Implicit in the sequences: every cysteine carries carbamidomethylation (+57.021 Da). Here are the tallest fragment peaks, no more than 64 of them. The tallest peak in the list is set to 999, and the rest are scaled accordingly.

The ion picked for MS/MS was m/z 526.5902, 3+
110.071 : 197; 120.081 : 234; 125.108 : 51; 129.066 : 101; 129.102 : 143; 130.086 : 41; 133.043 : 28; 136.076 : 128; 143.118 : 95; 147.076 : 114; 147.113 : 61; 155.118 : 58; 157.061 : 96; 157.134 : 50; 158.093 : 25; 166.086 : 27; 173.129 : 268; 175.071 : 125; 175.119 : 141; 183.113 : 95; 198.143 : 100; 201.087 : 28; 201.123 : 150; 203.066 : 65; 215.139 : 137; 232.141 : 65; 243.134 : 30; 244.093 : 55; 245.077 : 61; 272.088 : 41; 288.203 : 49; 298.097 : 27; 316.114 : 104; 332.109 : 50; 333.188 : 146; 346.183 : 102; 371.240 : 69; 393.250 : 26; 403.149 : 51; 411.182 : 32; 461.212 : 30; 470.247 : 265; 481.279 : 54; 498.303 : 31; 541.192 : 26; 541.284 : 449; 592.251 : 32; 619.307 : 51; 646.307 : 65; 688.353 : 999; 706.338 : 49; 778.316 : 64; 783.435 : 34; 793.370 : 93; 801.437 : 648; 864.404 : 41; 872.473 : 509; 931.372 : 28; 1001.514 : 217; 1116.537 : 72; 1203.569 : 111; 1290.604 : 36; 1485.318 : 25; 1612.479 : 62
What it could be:
- LSSSSDEALFAHTGR | 99%
Molecular formula: C66H104N20O25 | Precursor mass error: +0.4 ppm | Cleavages seen: 13 of 14 | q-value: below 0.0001 | Protein's organism: Schistosoma mansoni | Observed mass: 1576.749 Da
Assigned peaks:
imm H 110.071
imm F 120.081
internal-SS-CO 147.076
internal-SS-H2O 157.061
y1-NH3 158.093
a2 173.129
internal-SS 175.071
y1 175.119
b2-H2O 183.113
internal-EA 201.087
b2 201.123
internal-SD 203.066
y2 232.141
internal-DE 245.077
internal-DEA 316.114
internal-SDE 332.109
y3 333.188
internal-SDEA 403.149
y4 470.247
y5 541.284
y6 688.353
y7 801.437
y8 872.473
y9 1001.514
y10 1116.537
y11 1203.569
y12 1290.604

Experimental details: The biological source of the sample is Schistosoma mansoni. Conditions of this sample: material: esophageal fragment; time: adult, 45 days after mouse infection. Cleavage enzyme: trypsin.